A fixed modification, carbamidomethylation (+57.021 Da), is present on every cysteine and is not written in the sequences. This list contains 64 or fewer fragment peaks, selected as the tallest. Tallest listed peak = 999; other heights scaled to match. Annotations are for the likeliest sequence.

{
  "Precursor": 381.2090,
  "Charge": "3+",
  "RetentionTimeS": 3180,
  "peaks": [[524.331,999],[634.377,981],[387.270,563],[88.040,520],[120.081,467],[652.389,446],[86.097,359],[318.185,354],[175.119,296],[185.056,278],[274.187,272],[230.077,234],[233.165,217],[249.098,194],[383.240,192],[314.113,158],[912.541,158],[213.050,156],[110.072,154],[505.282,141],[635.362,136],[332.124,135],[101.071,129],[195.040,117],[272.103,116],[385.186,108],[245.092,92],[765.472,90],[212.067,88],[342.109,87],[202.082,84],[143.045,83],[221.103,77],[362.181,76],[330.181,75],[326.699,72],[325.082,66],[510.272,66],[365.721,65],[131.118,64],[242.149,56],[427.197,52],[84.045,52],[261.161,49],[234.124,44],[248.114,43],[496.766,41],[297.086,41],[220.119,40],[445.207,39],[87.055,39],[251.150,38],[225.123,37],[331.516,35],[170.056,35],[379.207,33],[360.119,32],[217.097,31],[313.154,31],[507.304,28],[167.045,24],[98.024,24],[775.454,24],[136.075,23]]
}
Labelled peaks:
- 175.12: y1
- 274.19: y2
- 387.27: y3
- 524.33: y4
- 652.39: y5
- 326.70: y5^2+
- 765.47: y6
- 383.24: y6^2+
- 912.54: y7
- 230.08: b2
- 507.30: y4-NH3
- 635.36: y5-NH3
- 318.19: y5-NH3^2+
- 505.28: y8-NH3^2+
- 212.07: b2-H2O
- 213.05: b2-NH3
- 360.12: b3-NH3
- 88.04: a1
- 202.08: a2
- 233.17: int. FL-CO
- 242.15: int. LQ
- 251.15: int. HL
- 261.16: int. FL
- 379.21: int. LQH
- 84.05: imm(Q-NH3)
- 86.10: imm(L/I)
- 87.06: imm(N)
- 101.07: imm(Q)
- 110.07: imm(H)
- 120.08: imm(F)
Proposed sequence: DNFLQHLVR (prob. 0.99)
Elemental formula: C51H80N16O14
Calculated mass: 1140.6040 Da
Error: +1.0 ppm
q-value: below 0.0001
Taxon: Sordaria macrospora
Stretches of unproven order: D1-N2

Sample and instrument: The biological material was derived from Sordaria macrospora. Recorded for this sample: strain: R19027 (wild type); genotype: wild type; genome: PRJNA391581; material: mycelium; time: 7 days; medium: BMM liquid medium; method: trypsin digestion, pH 8. enzyme=trypsin.